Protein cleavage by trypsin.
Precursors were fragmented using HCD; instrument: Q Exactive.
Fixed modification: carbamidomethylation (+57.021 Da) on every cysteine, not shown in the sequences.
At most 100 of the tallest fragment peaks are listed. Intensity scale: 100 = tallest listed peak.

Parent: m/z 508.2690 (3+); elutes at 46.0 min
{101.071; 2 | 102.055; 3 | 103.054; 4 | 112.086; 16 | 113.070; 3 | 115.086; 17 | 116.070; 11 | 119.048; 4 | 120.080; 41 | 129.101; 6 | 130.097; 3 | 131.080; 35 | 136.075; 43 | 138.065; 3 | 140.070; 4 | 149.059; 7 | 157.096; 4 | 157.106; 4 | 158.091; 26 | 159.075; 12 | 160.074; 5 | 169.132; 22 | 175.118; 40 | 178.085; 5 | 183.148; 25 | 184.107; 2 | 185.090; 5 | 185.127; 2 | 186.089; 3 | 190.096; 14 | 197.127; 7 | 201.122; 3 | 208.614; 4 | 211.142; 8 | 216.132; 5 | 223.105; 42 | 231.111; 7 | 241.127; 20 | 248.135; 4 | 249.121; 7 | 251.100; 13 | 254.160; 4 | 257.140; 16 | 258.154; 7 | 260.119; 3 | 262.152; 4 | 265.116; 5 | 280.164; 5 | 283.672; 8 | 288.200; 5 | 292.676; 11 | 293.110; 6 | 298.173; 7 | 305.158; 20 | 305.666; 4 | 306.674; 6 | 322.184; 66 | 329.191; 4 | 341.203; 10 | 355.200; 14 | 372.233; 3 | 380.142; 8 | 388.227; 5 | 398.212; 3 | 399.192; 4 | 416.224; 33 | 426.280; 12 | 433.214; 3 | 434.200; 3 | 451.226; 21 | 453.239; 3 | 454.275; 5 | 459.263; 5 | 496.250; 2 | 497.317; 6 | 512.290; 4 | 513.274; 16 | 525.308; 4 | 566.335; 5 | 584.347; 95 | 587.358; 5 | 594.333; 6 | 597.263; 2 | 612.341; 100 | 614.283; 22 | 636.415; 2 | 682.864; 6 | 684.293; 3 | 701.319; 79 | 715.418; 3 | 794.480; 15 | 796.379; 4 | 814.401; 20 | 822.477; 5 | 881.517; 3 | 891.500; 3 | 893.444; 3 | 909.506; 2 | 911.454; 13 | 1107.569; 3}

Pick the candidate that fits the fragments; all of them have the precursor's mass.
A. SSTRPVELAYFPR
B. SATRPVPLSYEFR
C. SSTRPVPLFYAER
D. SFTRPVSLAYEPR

B - SATRPVPLSYEFR. Looking at matched b and y ions, we get 1 for A, 20 for B, 1 for C and 2 for D.

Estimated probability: 0.99
Ion assignments:
| m/z | ion |
|---|---|
| 102.055 | imm. E |
| 112.086 | imm. R-NH3 |
| 120.080 | imm. F |
| 131.080 | a2 |
| 136.075 | imm. Y |
| 157.106 | y1-H2O |
| 158.091 | y1-NH3 |
| 159.075 | b2 |
| 169.132 | int. PV-CO |
| 175.118 | y1 |
| 183.148 | int. PL-CO |
| 197.127 | int. PV |
| 201.122 | int. LS |
| 208.614 | b4^2 |
| 211.142 | int. PL |
| 223.105 | int. SY-CO |
| 248.135 | b5-H2O^2 |
| 251.100 | int. SY |
| 254.160 | int. RP |
| 257.140 | b5^2 |
| 258.154 | int. TR |
| 260.119 | b3 |
| 265.116 | int. YE-CO |
| 280.164 | int. PLS-H2O |
| 293.110 | int. YE |
| 298.173 | int. PLS |
| 305.158 | y2-NH3 |
| 306.674 | b6^2 |
| 322.184 | y2 |
| 329.191 | int. ATR |
| 355.200 | b7^2 |
| 380.142 | int. SYE |
| 388.227 | a4 |
| 398.212 | b4-H2O |
| 399.192 | b4-NH3 |
| 416.224 | b4 |
| 433.214 | y3-H2O |
| 434.200 | y3-NH3 |
| 451.226 | y3 |
| 454.275 | int. TRPV |
| 496.250 | b5-NH3 |
| 513.274 | b5 |
| 584.347 | a6 |
| 594.333 | b6-H2O |
| 597.263 | y4-NH3 |
| 612.341 | b6 |
| 614.283 | y4 |
| 682.864 | y11^2 |
| 684.293 | y5-NH3 |
| 701.319 | y5 |
| 794.480 | a8 |
| 814.401 | y6 |
| 822.477 | b8 |
| 881.517 | a9 |
| 891.500 | b9-H2O |
| 893.444 | y7-H2O |
| 909.506 | b9 |
| 911.454 | y7 |
| 1107.569 | y9 |